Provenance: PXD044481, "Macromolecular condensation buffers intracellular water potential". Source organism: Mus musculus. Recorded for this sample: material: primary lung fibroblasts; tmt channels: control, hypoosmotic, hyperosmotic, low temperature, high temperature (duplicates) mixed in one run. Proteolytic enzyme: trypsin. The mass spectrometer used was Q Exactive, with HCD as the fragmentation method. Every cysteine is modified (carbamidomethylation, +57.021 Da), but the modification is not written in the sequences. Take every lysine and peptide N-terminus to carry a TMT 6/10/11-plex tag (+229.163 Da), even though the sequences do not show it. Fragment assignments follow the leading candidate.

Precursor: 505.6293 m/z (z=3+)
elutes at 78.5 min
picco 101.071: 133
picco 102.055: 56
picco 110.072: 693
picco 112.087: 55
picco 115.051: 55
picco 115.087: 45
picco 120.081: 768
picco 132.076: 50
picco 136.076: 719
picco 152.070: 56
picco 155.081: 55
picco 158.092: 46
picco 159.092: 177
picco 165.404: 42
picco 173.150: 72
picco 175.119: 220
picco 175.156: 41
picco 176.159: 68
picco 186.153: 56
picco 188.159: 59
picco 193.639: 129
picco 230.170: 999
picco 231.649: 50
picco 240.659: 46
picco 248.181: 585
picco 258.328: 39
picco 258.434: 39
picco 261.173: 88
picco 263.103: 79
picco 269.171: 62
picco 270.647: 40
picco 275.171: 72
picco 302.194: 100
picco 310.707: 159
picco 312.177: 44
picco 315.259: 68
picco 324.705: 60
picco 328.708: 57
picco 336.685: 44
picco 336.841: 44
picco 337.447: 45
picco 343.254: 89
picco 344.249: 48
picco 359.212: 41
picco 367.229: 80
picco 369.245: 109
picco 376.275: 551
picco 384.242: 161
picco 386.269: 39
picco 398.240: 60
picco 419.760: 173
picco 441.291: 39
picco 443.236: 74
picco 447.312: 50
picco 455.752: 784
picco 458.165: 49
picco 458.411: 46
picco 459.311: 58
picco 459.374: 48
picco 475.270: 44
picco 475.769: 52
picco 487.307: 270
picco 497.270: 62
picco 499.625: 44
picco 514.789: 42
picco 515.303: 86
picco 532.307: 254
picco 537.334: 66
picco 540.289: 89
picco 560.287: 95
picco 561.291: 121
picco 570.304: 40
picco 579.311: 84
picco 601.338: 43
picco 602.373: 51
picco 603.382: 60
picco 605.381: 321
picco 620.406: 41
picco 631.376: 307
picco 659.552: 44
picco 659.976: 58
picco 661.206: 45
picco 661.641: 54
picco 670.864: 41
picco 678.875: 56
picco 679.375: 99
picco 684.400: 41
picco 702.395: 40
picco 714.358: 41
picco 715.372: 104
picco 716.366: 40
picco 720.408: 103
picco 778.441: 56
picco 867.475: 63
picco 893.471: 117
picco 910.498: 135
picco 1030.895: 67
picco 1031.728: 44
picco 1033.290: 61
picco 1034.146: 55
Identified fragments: tag ion at 230.170, b5++ at 455.752, immonium F at 120.081, immonium Y at 136.076, y1+ at 376.275, y3+ at 605.381, b3-NH3+ at 631.376, y2-NH3+ at 487.307, b2-NH3+ at 532.307, b5+ at 910.498, immonium Q at 101.071, b1++ at 193.639, b5-NH3+ at 893.471, y4+ at 720.408, FD internal at 263.103, b2++ at 275.171, y5+ at 867.475, b6-H2O++ at 497.270, b4++ at 398.240, b3++ at 324.705, b4-NH3+ at 778.441, immonium R-NH3 at 112.087, prec-H2O+++ at 499.625, a3+ at 620.406, b7++ at 570.304, y4-H2O+ at 702.395, b1+ at 386.269
Best candidate: RYVFDTQK
P(correct): 99%
Monoisotopic mass: 1513.8659 Da
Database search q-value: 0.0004
Source protein: Selenocysteine-specific elongation factor (Eefsec, Q9JHW4)
Position in protein: 570-577
Order taken from the database: T6-Q7